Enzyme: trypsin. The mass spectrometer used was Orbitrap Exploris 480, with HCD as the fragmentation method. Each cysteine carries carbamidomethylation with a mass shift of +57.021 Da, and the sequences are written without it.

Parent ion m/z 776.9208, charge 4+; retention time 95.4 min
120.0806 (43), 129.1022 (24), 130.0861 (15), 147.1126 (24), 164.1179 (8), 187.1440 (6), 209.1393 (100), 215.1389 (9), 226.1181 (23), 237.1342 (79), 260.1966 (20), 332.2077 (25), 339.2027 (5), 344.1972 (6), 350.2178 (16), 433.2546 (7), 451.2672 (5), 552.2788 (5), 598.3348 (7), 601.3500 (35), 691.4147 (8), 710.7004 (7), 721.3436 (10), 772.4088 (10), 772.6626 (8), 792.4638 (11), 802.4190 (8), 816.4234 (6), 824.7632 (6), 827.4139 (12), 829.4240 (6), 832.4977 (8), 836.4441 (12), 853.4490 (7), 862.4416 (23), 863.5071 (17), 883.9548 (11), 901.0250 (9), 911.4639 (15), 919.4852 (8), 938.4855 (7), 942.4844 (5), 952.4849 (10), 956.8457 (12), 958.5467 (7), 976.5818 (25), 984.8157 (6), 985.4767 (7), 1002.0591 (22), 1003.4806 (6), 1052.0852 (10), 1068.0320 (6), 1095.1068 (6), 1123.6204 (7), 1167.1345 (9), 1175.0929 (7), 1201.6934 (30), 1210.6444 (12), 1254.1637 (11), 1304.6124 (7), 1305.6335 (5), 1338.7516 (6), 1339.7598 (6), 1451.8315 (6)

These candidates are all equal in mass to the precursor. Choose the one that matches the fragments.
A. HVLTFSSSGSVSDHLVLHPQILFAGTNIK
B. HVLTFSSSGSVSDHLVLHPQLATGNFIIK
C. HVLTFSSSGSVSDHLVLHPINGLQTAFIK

Answer: B

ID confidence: confident
Fragment matches:
147.11  y1 +K
260.20  y2 +I
187.14  y3(2+) +I
691.41  y6 +GNF
792.46  y7 +T
976.58  y9 +LA
1201.69  y11 +PQ
601.35  y11(2+)
1338.75  y12 +H
1451.83  y13 +L
832.50  y15(2+) +LV
901.03  y16(2+) +H
958.55  y17(2+) +D
1002.06  y18(2+) +S
1095.11  y20(2+) +SV
1123.62  y21(2+) +G
1167.13  y22(2+) +S
1210.64  y23(2+) +S
1254.16  y24(2+) +S
836.44  y24(3+)
956.85  y27(3+) +LTF
237.13  b2 +HV
350.22  b3 +L
451.27  b4 +T
598.33  b5 +F
1003.48  b10
1304.61  b13 +VSD
721.34  b14(2+) +H
827.41  b16(2+) +LV
883.95  b17(2+) +L
952.48  b18(2+) +H
862.44  b25(3+)
911.46  b26(3+) +F
129.10  y1-18
130.09  y1-17
332.21  b3-18
433.25  b4-18
985.48  b10-18
209.14  a2
772.66  parent-17(4+)
215.14  int LT
226.12  int PQ
339.20  int PQL
120.08  imm. F
1339.76  y12 13C